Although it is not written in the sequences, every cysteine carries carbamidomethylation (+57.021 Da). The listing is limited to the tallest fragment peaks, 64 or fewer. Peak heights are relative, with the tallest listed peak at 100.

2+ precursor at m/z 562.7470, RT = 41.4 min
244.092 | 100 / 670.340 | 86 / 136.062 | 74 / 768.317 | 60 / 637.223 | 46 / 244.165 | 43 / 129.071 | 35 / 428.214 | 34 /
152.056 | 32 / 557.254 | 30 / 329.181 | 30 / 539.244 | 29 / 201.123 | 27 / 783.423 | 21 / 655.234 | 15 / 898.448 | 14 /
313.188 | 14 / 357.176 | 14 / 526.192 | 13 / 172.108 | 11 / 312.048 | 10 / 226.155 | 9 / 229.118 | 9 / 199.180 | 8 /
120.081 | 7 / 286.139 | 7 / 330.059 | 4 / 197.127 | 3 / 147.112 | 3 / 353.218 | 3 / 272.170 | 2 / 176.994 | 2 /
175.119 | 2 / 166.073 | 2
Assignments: y1+ +K (147.112); y2+ +P (244.165); y4+ +DS[Phospho] (526.192); y5+ +E (655.234); y6+ +L (768.317); b3+ +AGD (244.092); b4+ +L (357.176); y2-H2O+ (226.155); y3-H3PO4+ (313.188); y4-H3PO4+ (428.214); y5-H3PO4+ (557.254); y5-H2O+ (637.223); y6-H3PO4+ (670.340); y7-H3PO4+ (783.423); y8-H3PO4+ (898.448); a4+ (329.181); internal-DL-CO (201.123); internal-DL (229.118); internal-GDL (286.139)
Plausible peptides:
1) AGDLLEDS[Phospho]PK, near certain
Elemental formula: C44H74N11O21P | Theoretical neutral mass: 1123.4798 Da | Bonds covered: 6 of 9 | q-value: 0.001 | Source protein: Hepatoma-derived growth factor (HDGF, P51858) | Residues: 158-167 | Residues whose order the peaks leave open: A1-D3, D7-S8

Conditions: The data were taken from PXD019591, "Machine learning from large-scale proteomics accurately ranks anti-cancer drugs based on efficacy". The analysed material came from Homo sapiens. Sample details: material: cancer cell line. Enzymatic digestion was performed using trypsin. Spectra were acquired on Q Exactive Plus.